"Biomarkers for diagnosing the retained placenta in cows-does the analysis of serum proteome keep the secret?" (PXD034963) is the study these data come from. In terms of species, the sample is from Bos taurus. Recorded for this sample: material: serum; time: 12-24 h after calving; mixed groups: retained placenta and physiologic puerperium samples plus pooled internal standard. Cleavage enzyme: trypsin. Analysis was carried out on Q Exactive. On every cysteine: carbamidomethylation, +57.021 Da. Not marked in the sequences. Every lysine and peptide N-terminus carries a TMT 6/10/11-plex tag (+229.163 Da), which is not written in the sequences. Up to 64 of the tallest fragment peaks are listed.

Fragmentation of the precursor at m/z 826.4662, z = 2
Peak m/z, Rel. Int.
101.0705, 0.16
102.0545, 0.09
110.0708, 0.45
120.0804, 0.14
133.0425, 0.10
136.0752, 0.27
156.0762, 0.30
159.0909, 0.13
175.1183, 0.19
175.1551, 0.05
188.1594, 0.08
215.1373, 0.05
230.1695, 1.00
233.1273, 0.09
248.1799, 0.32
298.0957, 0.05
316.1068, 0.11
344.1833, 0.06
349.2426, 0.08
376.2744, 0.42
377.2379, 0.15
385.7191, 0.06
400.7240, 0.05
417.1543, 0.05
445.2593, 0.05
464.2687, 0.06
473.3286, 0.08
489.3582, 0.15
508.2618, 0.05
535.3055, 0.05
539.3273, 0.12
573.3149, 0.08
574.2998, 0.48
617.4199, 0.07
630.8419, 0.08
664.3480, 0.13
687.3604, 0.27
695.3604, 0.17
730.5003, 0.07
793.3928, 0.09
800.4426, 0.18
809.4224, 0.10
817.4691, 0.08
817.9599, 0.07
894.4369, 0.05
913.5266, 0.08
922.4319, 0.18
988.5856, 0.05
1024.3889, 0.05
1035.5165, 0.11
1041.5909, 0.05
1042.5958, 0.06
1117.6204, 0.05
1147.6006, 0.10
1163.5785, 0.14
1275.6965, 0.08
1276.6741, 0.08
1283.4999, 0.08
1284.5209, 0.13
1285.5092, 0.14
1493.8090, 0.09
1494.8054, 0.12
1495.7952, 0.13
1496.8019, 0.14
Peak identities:
| m/z | ion |
|---|---|
| 376.27 | y1 +K |
| 489.36 | y2 +I |
| 617.42 | y3 +Q |
| 730.50 | y4 +L |
| 988.59 | y6 +EE |
| 1117.62 | y7 +E |
| 1275.70 | y9 +SA |
| 377.24 | b1 +F |
| 464.27 | b2 +S |
| 535.31 | b3 +A |
| 664.35 | b4 +E |
| 793.39 | b5 +E |
| 922.43 | b6 +E |
| 1035.52 | b7 +L |
| 1163.58 | b8 +Q |
| 349.24 | a1 |
| 894.44 | a6 |
| 817.47 | precursor-H2O++ |
| 817.96 | precursor-NH3++ |
| 101.07 | Q immonium |
| 102.05 | E immonium |
| 120.08 | F immonium |
| 230.17 | intact tag |
Sequence: FSAEEELQIK
Assignment confidence: 99%
PTMs: only the fixed ones
Chemical formula: C69[13C]8H124N14[15N]2O23
Precursor mass error: -3.4 ppm
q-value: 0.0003
From protein: Complement C3 (LOC528040, E1B805)
Taxon: Bos taurus
Precursor neutral mass: 1650.918 Da